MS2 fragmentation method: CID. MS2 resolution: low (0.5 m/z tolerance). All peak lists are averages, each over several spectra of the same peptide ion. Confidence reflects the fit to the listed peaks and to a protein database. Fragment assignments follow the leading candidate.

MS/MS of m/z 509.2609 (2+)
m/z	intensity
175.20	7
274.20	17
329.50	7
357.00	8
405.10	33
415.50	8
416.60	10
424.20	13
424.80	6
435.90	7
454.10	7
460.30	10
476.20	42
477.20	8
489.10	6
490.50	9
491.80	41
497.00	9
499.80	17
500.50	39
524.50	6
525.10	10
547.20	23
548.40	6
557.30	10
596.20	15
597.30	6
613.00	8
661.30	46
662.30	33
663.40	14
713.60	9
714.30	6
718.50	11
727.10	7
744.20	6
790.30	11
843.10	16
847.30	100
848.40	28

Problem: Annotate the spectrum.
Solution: y_1 at 175.20, y_3 at 405.10, y_4 at 476.20, y_5 at 547.20, y_6 at 661.30, y_7 at 790.30, y_8 at 847.30, y_8++ at 424.20, b_4 at 357.00, b_8 at 744.20, b_5-NH3 at 454.10, b_6-NH3 at 525.10, b_7-NH3 at 596.20, b_8-NH3 at 727.10, y_2 or y_5++ at 274.20, precursor-H2O++ at 500.50, y_4 isotope at 477.20, b_7-NH3 isotope at 597.30, y_8 isotope at 848.40

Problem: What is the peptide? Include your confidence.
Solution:
1. GIGENAAMVR (prob. 99%)

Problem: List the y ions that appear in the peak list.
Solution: y1, y3, y4, y5, y6, y7 and y8.